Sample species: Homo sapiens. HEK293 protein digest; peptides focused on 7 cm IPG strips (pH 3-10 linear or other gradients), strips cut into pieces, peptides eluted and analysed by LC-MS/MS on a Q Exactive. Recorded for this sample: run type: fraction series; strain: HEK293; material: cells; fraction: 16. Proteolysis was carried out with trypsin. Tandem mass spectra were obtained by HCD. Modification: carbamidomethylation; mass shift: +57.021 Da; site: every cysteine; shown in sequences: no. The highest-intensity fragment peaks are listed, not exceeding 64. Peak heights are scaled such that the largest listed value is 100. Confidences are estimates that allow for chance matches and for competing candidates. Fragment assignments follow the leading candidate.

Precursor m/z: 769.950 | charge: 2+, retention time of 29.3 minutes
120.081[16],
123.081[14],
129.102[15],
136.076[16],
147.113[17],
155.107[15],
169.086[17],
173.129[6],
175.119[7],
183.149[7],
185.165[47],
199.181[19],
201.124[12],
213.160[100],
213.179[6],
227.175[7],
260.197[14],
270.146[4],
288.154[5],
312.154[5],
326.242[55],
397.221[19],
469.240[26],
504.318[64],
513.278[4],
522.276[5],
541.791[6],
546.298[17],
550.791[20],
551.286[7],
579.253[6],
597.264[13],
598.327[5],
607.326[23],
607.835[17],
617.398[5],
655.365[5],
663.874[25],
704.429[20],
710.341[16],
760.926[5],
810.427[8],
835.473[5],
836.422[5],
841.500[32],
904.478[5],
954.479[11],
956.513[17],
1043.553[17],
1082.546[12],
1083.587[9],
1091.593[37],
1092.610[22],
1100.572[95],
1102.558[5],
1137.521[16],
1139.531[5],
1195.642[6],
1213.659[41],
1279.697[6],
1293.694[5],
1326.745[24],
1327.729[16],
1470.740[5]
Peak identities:
- y1, 147.11
- y2, 260.20
- y4, 504.32
- y5, 617.40
- y6, 704.43
- y7, 841.50
- y8, 956.51
- y9, 1043.55
- y9^2, 522.28
- y10, 1100.57
- y10^2, 550.79
- y11, 1213.66
- y11^2, 607.33
- y12, 1326.75
- y12^2, 663.87
- b2, 213.16
- b3, 326.24
- b8, 835.47
- b12, 1279.70
- y1-H2O, 129.10
- y9-H2O^2, 513.28
- y10-H2O, 1082.55
- y10-H2O^2, 541.79
- y11-H2O, 1195.64
- y11-H2O^2, 598.33
- y12-NH3^2, 655.37
- b9-H2O, 904.48
- a2, 185.17
- int SL-CO, 173.13
- int LI-CO, 199.18
- int SL, 201.12
- int LI, 227.18
- immonium F, 120.08
Top candidate: LVLIGSN[+0.9840]HSLPFLK, 99%
Theoretical neutral mass: 1537.8868 Da
Explained intensity: 67%
Cleavages seen: 11 of 13
From protein: Protein transport protein Sec16A (SEC16A, O15027)
Position in protein: 1760-1773
Observed mass: 1537.885 Da
Order not shown by the fragments: L1-V2, P11-F12